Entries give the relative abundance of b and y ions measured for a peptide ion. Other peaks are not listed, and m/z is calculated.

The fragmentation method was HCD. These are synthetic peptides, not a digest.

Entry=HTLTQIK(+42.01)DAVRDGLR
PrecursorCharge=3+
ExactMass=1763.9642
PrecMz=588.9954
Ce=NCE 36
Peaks
175.119 ... 22 = y1
239.114 ... 40 = b2
345.224 ... 52 = y3
352.198 ... 1 = b3
393.733 ... 50 = y7^2
451.246 ... 2 = y8^2
460.251 ... 7 = y4
536.299 ... 6 = y9^2
581.304 ... 4 = b5
592.841 ... 10 = y10^2
656.870 ... 12 = y11^2
694.388 ... 3 = b6
707.394 ... 55 = y12^2
710.881 ... 2 = b12^2
763.936 ... 98 = y13^2
786.458 ... 8 = y7
795.934 ... 1 = b14^2
814.460 ... 100 = y14^2
901.485 ... 1 = y8
1071.591 ... 1 = y9
//

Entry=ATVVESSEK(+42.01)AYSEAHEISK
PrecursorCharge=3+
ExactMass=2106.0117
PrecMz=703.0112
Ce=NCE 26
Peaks
147.113 ... 3 = y1
173.092 ... 10 = b2
234.145 ... 4 = y2
272.160 ... 13 = b3
371.229 ... 8 = b4
476.271 ... 2 = y4
500.271 ... 2 = b5
652.828 ... 3 = y11^2
684.367 ... 7 = y6
717.349 ... 3 = y12^2
760.865 ... 15 = y13^2
804.381 ... 56 = y14^2
813.410 ... 3 = y7
868.902 ... 100 = y15^2
900.442 ... 13 = y8
918.437 ... 89 = y16^2
967.971 ... 40 = y17^2
1018.495 ... 2 = y18^2
1063.505 ... 15 = y9
1134.543 ... 11 = y10
1304.648 ... 3 = y11
//

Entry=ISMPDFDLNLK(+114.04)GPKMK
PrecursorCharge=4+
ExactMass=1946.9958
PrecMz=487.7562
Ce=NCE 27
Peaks
147.113 ... 9 = y1
201.123 ... 25 = b2
278.153 ... 6 = y2
280.665 ... 2 = y5^2
332.164 ... 7 = b3
381.562 ... 5 = y9^3
401.734 ... 7 = y6^2
419.904 ... 3 = y10^3
458.276 ... 13 = y7^2
468.927 ... 10 = y11^3
503.301 ... 7 = y4
515.297 ... 38 = y8^2
539.620 ... 100 = y13^3
544.244 ... 16 = b5
560.323 ... 25 = y5
571.839 ... 30 = y9^2
583.301 ... 8 = y14^3
629.353 ... 41 = y10^2
702.887 ... 25 = y11^2
760.401 ... 21 = y12^2
802.460 ... 14 = y6
806.339 ... 8 = b7
808.927 ... 97 = y13^2
915.544 ... 5 = y7
//

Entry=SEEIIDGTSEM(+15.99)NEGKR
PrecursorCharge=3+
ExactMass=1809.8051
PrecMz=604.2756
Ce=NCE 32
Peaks
175.119 ... 15 = y1
217.082 ... 100 = b2
303.214 ... 2 = y2
346.124 ... 77 = b3
360.235 ... 12 = y3
375.682 ... 2 = y6^2
440.203 ... 3 = y7^2
459.209 ... 17 = b4
483.719 ... 12 = y8^2
489.278 ... 4 = y4
534.243 ... 10 = y9^2
562.754 ... 54 = y10^2
603.321 ... 9 = y5
620.267 ... 81 = y11^2
676.809 ... 84 = y12^2
733.351 ... 30 = y13^2
750.356 ... 12 = y6
797.872 ... 28 = y14^2
862.394 ... 1 = y15^2
879.399 ... 9 = y7
966.431 ... 20 = y8
1067.479 ... 5 = y9
1124.500 ... 12 = y10
1239.527 ... 18 = y11
1352.611 ... 4 = y12
//